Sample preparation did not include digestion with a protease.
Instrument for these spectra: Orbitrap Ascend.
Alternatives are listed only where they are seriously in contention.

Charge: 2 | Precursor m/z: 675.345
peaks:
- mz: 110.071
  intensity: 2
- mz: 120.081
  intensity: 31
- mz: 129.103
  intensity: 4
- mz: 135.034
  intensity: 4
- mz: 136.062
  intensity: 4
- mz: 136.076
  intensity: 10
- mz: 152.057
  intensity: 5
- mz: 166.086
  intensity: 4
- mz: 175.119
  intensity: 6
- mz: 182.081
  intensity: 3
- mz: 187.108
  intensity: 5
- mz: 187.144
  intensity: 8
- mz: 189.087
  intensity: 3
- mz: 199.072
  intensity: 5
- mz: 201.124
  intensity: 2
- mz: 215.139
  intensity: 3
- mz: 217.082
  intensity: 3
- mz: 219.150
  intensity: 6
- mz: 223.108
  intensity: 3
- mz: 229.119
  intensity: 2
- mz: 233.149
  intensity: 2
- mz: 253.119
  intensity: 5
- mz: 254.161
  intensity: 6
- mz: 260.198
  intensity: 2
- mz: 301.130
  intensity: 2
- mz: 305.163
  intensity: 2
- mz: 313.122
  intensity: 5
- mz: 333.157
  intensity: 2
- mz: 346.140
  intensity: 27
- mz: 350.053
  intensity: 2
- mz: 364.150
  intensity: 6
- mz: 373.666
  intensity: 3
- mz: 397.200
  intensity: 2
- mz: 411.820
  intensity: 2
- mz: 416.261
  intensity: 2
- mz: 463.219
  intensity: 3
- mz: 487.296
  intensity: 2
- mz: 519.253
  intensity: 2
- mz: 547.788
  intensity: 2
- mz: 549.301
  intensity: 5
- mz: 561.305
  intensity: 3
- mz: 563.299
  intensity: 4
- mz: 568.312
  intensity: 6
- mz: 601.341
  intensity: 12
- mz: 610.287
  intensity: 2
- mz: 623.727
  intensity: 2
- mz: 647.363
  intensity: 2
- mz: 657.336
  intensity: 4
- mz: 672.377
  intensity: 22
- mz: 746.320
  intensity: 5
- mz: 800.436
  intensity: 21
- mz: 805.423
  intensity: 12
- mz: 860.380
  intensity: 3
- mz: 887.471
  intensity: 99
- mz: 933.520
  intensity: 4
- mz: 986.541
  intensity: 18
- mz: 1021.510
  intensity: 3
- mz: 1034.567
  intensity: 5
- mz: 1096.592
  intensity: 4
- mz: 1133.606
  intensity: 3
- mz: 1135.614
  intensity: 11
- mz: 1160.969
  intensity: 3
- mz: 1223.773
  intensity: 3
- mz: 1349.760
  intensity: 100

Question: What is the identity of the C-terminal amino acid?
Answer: R (arginine).

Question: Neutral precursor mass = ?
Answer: The neutral mass is 1348.675 Da, from (m/z − 1.00728) × 2.

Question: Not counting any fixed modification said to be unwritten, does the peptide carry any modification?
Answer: No modifications to list.

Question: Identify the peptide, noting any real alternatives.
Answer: DTFVSQANALQR
Match confidence: 99%

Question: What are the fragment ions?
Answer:
120.081 → Imm-F
175.119 → y1
187.108 → internal VS
189.087 → a2
199.072 → b2-H2O
217.082 → b2
346.140 → b3-H2O
364.150 → b3
416.261 → y3
463.219 → b4
487.296 → y4
601.341 → y5
672.377 → y6
800.436 → y7
887.471 → y8
986.541 → y9
1133.606 → y10

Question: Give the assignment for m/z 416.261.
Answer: The ion y3 accounts for m/z 416.261: the last 3 residues (LQR), charge 1+.

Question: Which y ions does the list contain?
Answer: y1, y3, y4, y5, y6, y7, y8, y9 and y10.